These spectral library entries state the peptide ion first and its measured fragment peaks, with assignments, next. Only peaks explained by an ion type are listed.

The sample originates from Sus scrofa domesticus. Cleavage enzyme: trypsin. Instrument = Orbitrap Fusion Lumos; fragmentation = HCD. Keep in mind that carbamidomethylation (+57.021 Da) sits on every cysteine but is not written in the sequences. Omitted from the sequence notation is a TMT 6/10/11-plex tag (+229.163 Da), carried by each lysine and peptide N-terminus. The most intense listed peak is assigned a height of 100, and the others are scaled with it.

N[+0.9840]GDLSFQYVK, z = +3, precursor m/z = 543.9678
120.08[81] = imm F
136.08[31] = imm Y
207.11[10] = int(SF-CO)
230.17[46] = whole tag
235.11[2] = int(SF)
276.13[10] = int(FQ)
345.20[50] = b1
359.25[2] = y1-NH3
376.28[100] = y1
402.22[5] = b2
475.34[75] = y2
499.24[3] = b3-H2O
517.25[94] = b3
602.33[12] = a4
630.33[37] = b4
638.41[56] = y3
689.37[24] = a5
699.35[85] = b5-H2O
717.36[66] = b5
748.45[3] = y4-H2O
749.44[21] = y4-NH3
766.47[9] = y4
836.43[17] = a6
846.42[5] = b6-H2O
864.43[14] = b6
964.49[5] = a7
992.49[12] = b7
Confidence: 0.99

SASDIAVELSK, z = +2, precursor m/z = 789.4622
171.11[2] = int(AV)
201.12[3] = int(LS)
229.12[3] = int(DI)
230.17[100] = whole tag
256.09[2] = int(ASD-H2O)
274.10[2] = int(ASD)
289.21[9] = a1
300.15[5] = int(DIA)
316.15[2] = int(SDI)
317.20[16] = b1
360.24[8] = a2
376.28[26] = y1
387.19[2] = int(ASDI)
388.24[9] = b2
445.30[3] = y2-H2O
447.28[3] = a3
463.31[16] = y2
475.27[8] = b3
572.29[3] = b4-H2O
576.39[16] = y3
590.30[94] = b4
675.39[4] = a5
687.42[2] = y4-H2O
703.38[27] = b5
705.43[10] = y4
746.43[4] = a6
756.41[3] = b6-H2O
774.42[37] = b6
780.46[2] = prec-H2O²⁺
804.50[8] = y5
845.49[4] = a7
873.49[15] = b7
875.54[10] = y6
974.53[3] = a8
988.62[5] = y7
1002.53[14] = b8
1103.65[2] = y8
1115.61[4] = b9
1190.68[2] = y9
Confidence: 0.99

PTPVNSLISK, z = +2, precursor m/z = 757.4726
230.17[100] = whole tag
311.17[5] = int(PVN)
315.17[3] = int(NSL)
376.28[22] = y1
398.20[8] = int(PVNS)
400.28[15] = a2
410.26[3] = b2-H2O
428.27[18] = b2
463.31[16] = y2
511.29[4] = int(PVNSL)
576.39[10] = y3
596.40[5] = a4
624.39[5] = b4
689.47[4] = y4
738.43[8] = b5
776.51[7] = y5
797.47[4] = a6
825.47[11] = b6
890.55[7] = y6
910.55[6] = a7
920.54[3] = b7-H2O
938.55[7] = b7
1051.63[5] = b8
1086.67[12] = y8
1138.66[3] = b9
1187.71[2] = y9
Confidence: 0.99

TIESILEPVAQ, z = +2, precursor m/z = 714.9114
147.08[26] = y1
169.13[39] = int(PV-CO)
197.13[26] = int(PV)
200.10[2] = y2-H2O
201.09[14] = y2-NH3
201.12[3] = int(SI)
209.09[2] = int(EP-H2O)
215.14[3] = int(IE-CO)
218.11[35] = y2
227.10[2] = int(EP)
230.17[42] = whole tag
243.13[4] = int(IE)
268.17[18] = int(PVA)
303.22[4] = a1
331.22[15] = b1
414.23[11] = y4
416.31[5] = a2
426.29[2] = b2-H2O
444.30[14] = b2
453.27[3] = int(ILEP)
545.35[6] = a3
573.35[40] = b3
632.38[11] = a4
642.37[27] = b4-H2O
660.38[100] = b4
745.47[30] = a5
755.45[26] = b5-H2O
773.46[83] = b5
858.55[5] = a6
868.53[2] = b6-H2O
886.55[48] = b6
987.59[7] = a7
997.58[2] = b7-H2O
1015.59[43] = b7
1112.64[4] = b8
Confidence: 0.99

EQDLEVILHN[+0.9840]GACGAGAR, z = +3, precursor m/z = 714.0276
110.07[25] = imm H
133.04[2] = imm C(cam)
158.09[3] = y1-NH3
175.12[14] = y1
223.16[2] = int(LH-CO)
229.13[2] = y2-NH3
230.17[22] = whole tag
243.13[2] = int(LE)
244.09[2] = int(QD)
246.16[2] = y2
251.15[5] = int(LH)
253.09[6] = int(HN[+0.9840])
257.12[2] = int(GAGA)
286.15[4] = y3-NH3
289.10[4] = int(GAC)
303.18[1] = y3
331.22[4] = a1
346.12[2] = int(GACG)
357.19[2] = y4-NH3
359.21[7] = b1
366.18[1] = int(LHN[+0.9840])
374.21[1] = y4
381.15[1] = int(HN[+0.9840]GA)
414.21[3] = y5-NH3
431.24[4] = y5
459.28[2] = a2
486.21[4] = y10²⁺
487.27[6] = b2
574.24[3] = y6-NH3
591.27[3] = y6
602.30[58] = b3
662.30[3] = y7
702.30[4] = y8-NH3
719.33[51] = y8
816.43[15] = a5
817.33[8] = y9-NH3
826.41[1] = b5-H2O
834.35[45] = y9
844.43[100] = b5
915.50[7] = a6
943.49[41] = b6
954.39[2] = y10-NH3
971.41[15] = y10
1028.58[2] = a7
1056.58[11] = b7
1084.49[4] = y11
1169.66[2] = b8
Confidence: 0.99

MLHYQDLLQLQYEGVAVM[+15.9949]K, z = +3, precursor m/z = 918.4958
110.07[7] = imm H
136.08[12] = imm Y
230.17[100] = whole tag
306.18[9] = b3²⁺
361.21[5] = b1
376.28[28] = y1
387.71[5] = b4²⁺
407.16[3] = int(YQD)
451.74[13] = b5²⁺
459.31[11] = y2-CH4SO
474.29[14] = b2
500.74[4] = b6-NH3²⁺
509.25[76] = b6²⁺
523.31[3] = y2
558.38[8] = y3-CH4SO
565.80[16] = b7²⁺
571.31[30] = y8²⁺
583.36[5] = a3
611.35[24] = b3
622.34[5] = b8²⁺
629.42[13] = y4-CH4SO
686.37[4] = b9²⁺
693.42[3] = y4
774.42[6] = b4
785.51[8] = y6-CH4SO
902.47[3] = b5
914.55[4] = y7-CH4SO
1017.50[12] = b6
1077.61[4] = y8-CH4SO
1130.58[5] = b7
1243.67[3] = b8
Confidence: 0.99